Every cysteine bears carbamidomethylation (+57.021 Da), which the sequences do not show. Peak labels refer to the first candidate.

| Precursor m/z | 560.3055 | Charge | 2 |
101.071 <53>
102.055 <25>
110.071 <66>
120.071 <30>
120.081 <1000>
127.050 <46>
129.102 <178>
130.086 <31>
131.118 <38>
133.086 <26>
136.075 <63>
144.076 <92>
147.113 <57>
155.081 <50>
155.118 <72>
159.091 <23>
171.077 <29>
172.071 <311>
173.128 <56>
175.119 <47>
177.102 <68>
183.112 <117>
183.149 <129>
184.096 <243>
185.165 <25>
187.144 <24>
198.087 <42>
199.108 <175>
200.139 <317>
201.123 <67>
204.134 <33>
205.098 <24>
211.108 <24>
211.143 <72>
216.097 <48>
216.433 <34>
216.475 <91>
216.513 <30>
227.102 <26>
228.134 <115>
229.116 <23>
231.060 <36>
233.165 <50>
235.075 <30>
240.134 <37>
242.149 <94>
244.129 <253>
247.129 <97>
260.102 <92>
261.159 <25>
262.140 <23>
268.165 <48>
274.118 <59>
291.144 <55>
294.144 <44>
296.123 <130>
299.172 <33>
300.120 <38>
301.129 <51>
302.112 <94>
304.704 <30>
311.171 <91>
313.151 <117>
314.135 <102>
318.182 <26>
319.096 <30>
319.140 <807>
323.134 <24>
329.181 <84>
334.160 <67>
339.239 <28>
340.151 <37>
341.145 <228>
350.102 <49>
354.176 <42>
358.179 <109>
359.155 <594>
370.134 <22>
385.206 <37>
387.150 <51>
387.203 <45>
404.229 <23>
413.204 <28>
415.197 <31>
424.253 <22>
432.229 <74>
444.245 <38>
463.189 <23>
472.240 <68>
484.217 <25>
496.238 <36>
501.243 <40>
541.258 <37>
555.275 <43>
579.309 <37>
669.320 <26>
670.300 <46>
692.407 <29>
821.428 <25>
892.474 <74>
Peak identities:
mz,ion
147.113,y1
204.134,y2
579.309,y4
692.407,y5
821.428,y6
892.474,y7
228.134,b2
299.172,b3
129.102,y1-H2O
130.086,y1-NH3
211.108,b2-NH3
200.139,a2
102.055,imm(E)
120.081,imm(F)
ID: NLAELFK[Succinyl]GK (0.65)

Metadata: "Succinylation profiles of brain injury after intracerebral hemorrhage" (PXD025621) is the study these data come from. Sample from Mus musculus. Brain tissue lysed in urea buffer with nicotinamide and trichostatin A, trypsin-digested, succinyllysine peptides enriched with antibody beads, C18 ZipTip desalting; EASY-nLC 1200 reverse-phase gradient, Q Exactive HF(-X) data-dependent HCD, label-free quantification. Recorded for this sample: strain: C57BL/6; material: brain tissue; treatment: sham (saline injection); time: 3 days after surgery; extract: succinyllysine-enriched peptides. Protease for the digest: trypsin. MS instrument: Q Exactive HF | fragmentation: HCD.